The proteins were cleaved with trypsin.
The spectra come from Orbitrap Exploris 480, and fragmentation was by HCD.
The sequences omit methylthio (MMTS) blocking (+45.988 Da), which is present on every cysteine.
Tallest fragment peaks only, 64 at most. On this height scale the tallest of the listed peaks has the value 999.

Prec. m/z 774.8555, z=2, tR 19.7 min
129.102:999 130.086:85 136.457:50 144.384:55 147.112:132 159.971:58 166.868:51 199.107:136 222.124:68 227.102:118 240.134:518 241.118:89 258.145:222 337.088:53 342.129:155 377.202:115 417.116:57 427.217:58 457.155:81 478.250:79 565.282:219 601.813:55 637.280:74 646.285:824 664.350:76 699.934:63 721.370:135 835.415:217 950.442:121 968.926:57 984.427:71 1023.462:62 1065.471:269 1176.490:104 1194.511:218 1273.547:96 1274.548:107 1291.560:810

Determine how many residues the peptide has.
The peptide is 14 residues long.

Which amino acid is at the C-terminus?
Lysine (K)

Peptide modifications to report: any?
The answer is no.

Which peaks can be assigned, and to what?
147.11,y1
377.20,y3
478.25,y4
565.28,y5
664.35,y6
721.37,y7
835.42,y8
950.44,y9
1065.47,y10
1194.51,y11
1291.56,y12
646.29,y12²⁺
258.15,b2
984.43,b9
1273.55,b12
637.28,b12²⁺
129.10,y1-H2O
130.09,y1-NH3
1176.49,y11-H2O
1274.55,y12-NH3
240.13,b2-H2O
241.12,b2-NH3
199.11,internal EP-CO
227.10,internal EP
342.13,internal PED
457.16,internal PEDD

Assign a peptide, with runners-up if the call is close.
{"KEPEDDNGVSTTEK": "99%"}

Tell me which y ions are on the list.
y1, y3, y4, y5, y6, y7, y8, y9, y10, y11 and y12.

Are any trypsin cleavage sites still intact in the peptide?
1, after K1.

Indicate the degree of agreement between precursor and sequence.
+0.9 ppm, based on a calculated m/z of 774.8548.

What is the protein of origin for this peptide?
Putative rRNA methyltransferase (AXG93_1774s1070, A0A176W1Q6), residues 585 to 598.